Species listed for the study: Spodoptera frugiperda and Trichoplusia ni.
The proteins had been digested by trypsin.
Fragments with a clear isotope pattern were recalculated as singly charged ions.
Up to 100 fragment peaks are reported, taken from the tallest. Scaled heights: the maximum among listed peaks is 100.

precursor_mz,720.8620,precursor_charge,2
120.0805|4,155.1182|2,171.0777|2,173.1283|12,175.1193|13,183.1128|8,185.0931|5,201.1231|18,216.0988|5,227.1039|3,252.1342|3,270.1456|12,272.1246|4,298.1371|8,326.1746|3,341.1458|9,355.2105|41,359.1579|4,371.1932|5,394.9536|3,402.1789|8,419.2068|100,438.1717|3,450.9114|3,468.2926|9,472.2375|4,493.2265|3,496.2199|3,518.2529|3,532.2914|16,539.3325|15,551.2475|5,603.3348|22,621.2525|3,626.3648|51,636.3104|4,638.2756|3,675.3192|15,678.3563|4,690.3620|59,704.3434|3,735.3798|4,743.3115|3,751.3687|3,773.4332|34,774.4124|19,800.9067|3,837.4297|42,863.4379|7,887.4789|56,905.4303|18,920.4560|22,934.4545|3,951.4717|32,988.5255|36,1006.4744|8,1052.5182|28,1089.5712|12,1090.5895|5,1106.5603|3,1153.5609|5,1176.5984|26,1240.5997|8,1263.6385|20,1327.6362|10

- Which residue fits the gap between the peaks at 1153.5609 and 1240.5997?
  The difference is 87.0388, which corresponds to serine (S), residue mass 87.0320.

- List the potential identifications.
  {"ISSTTNFSAIPM(+15.99)R": 0.99}

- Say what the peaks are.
  imm F	120.0805
a2+	173.1283
y1+	175.1193
b2-H2O+	183.1128
b2+	201.1231
internal TN	216.0988
b3-H2O+	270.1456
y3-CH4SO+	355.2105
b4-H2O+	371.1932
y3-NH3+	402.1789
y3+	419.2068
y4-CH4SO+	468.2926
b5-H2O+	472.2375
y9-NH3++	518.2529
y4+	532.2914
y5-CH4SO+	539.3325
y5+	603.3348
y6-CH4SO+	626.3648
y6+	690.3620
b7+	751.3687
y7-CH4SO+	773.4332
y7+	837.4297
y8-CH4SO+	887.4789
y8-NH3+	934.4545
y8+	951.4717
y9-CH4SO+	988.5255
y9+	1052.5182
y10-CH4SO+	1089.5712
y10+	1153.5609
y11-CH4SO+	1176.5984
y11+	1240.5997
y12-CH4SO+	1263.6385
y12+	1327.6362